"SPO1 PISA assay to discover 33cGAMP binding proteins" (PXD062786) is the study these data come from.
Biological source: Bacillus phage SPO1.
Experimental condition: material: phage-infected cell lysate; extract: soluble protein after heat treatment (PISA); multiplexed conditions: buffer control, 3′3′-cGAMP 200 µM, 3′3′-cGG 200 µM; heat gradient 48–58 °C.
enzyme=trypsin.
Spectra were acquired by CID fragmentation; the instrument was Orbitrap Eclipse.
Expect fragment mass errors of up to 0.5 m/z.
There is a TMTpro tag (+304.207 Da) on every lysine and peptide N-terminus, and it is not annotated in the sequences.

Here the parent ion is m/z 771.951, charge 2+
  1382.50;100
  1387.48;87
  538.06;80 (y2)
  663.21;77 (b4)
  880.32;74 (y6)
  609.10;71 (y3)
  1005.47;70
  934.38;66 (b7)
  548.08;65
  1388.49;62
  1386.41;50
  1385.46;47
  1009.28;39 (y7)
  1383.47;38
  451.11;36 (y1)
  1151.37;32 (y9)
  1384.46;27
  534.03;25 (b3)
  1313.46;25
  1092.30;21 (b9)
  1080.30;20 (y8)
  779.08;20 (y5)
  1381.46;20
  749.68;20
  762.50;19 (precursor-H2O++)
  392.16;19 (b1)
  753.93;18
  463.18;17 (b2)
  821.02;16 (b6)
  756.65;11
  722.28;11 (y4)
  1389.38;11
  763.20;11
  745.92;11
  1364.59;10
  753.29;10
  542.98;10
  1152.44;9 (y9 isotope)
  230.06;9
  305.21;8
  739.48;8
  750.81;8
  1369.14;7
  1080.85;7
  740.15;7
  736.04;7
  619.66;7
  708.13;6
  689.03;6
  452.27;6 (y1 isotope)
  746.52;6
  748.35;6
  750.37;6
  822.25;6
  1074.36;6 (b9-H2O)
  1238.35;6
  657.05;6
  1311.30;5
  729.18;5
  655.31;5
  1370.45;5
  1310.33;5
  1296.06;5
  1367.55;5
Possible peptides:
1. SAAETGLASK (prob. 99%)
PTMs: only the fixed ones | Elemental formula: C54[13C]14H117N13[15N]4O22 | Bond coverage: 9 of 9 | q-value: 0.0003 | Neutral mass: 1541.887 Da | Residues whose order the peaks leave open: none